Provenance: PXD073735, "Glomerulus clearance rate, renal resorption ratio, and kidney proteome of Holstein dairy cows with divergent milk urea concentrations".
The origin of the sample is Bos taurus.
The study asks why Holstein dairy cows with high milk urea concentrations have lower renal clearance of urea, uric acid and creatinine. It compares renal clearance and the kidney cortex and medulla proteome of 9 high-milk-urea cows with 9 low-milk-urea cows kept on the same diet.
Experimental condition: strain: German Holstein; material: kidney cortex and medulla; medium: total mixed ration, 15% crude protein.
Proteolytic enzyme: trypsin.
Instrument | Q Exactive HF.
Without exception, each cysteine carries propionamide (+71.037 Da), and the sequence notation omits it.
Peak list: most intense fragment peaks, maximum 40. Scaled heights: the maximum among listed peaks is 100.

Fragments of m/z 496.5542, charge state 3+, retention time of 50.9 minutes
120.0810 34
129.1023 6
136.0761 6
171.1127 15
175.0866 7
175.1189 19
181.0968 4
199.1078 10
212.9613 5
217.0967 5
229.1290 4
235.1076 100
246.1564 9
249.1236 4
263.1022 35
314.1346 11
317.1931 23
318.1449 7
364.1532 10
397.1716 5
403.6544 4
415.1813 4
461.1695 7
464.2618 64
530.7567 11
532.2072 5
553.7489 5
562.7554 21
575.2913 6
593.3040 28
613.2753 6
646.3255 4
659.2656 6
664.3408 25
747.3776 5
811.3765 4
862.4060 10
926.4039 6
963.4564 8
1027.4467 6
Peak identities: 175.1189 (y1), 246.1564 (y2), 317.1931 (y3), 464.2618 (y4), 593.3040 (y5), 664.3408 (y6), 811.3765 (y7), 926.4039 (y8), 1027.4467 (y9), 562.7554 (y10^2), 613.2753 (y11^2), 263.1022 (b2), 364.1532 (b3), 229.1290 (y2-NH3), 575.2913 (y5-H2O), 646.3255 (y6-H2O), 747.3776 (y7-CH4SO), 862.4060 (y8-CH4SO), 963.4564 (y9-CH4SO), 530.7567 (y10-CH4SO^2), 553.7489 (y10-H2O^2), 659.2656 (b6-H2O), 235.1076 (a2), 171.1127 (TP-CO internal), 181.0968 (TP-H2O internal), 199.1078 (TP internal), 249.1236 (FT internal), 314.1346 (PTD internal), 415.1813 (TPTD internal), 461.1695 (PTDM[+15.9949] internal), 532.2072 (PTDM[+15.9949]A internal), 120.0810 (immonium F)
Best candidate: DFTPTDM[+15.9949]AEFAAR
P(correct): 0.99
Other candidates: none found
Monoisotopic mass: 1486.6398 Da; Mass error: +0.6 ppm; Matched intensity: 92%; Backbone bonds with an ion: 11 of 12; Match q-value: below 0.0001; Source protein: 3-ketoacyl-CoA thiolase, mitochondrial (ACAA2, Q3T0R7); Position in protein: 26-38; Protein's organism: Bos taurus; Observed mass: 1486.641 Da; Residues whose order the peaks leave open: D1-F2